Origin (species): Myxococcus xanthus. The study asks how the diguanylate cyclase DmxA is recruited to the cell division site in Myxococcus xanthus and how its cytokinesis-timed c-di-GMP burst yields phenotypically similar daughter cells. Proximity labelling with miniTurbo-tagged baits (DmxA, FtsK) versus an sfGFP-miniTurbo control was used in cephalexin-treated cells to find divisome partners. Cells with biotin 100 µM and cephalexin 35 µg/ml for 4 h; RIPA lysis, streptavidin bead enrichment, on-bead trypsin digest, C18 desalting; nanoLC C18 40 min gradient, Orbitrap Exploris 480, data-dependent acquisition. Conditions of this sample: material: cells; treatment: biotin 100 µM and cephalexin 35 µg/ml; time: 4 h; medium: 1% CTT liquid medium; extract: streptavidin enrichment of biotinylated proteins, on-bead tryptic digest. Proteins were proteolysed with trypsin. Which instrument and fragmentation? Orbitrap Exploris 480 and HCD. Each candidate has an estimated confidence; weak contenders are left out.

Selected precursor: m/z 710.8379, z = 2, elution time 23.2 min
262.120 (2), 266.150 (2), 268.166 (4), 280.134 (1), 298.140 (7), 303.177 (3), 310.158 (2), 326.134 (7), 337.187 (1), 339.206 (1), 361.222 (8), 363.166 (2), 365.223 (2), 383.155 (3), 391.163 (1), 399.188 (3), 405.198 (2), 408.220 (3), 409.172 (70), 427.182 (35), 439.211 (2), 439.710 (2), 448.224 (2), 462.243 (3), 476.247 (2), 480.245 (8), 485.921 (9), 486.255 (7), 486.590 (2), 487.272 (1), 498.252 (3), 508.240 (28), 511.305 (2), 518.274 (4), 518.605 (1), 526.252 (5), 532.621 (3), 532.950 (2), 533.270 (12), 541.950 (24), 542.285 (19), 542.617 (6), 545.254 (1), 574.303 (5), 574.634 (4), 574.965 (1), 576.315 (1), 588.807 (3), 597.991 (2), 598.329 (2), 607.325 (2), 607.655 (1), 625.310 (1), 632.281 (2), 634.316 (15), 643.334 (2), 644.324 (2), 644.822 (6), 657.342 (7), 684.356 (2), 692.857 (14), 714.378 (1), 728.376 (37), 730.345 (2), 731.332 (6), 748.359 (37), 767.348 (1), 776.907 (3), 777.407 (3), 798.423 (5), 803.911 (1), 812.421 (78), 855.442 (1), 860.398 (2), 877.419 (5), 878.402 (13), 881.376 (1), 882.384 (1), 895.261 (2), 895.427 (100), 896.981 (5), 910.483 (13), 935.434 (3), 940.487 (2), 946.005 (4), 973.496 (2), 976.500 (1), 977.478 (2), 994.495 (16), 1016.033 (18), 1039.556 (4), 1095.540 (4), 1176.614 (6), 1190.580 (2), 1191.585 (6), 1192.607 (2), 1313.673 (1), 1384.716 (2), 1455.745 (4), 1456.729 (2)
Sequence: [-17.0265]-QDVTVFNTGDSVR
How sure: high, 99%
Theoretical neutral mass: 1419.6630 Da
Precursor mass error: -1.2 ppm
Bond coverage: 8 of 12
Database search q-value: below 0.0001
Protein: Large ribosomal subunit protein bL19 (rplS, Q1D6I1)
Location: 16-28
Species: Myxococcus xanthus
Ion assignments: 361.22 y3 | 476.25 y4 | 533.27 y5 | 634.32 y6 | 748.36 y7 | 895.43 y8 | 994.50 y9 | 1095.54 y10 | 326.13 b3 | 427.18 b4 | 526.25 b5 | 730.35 y7-H2O | 731.33 y7-NH3 | 877.42 y8-H2O | 878.40 y8-NH3 | 439.21 y8-H2O^2 | 977.48 y9-NH3 | 1176.61 y11-H2O | 588.81 y11-H2O^2 | 409.17 b4-H2O | 508.24 b5-H2O | 298.14 a3 | 399.19 a4 | 262.12 int(FN) | 363.17 int(FNT)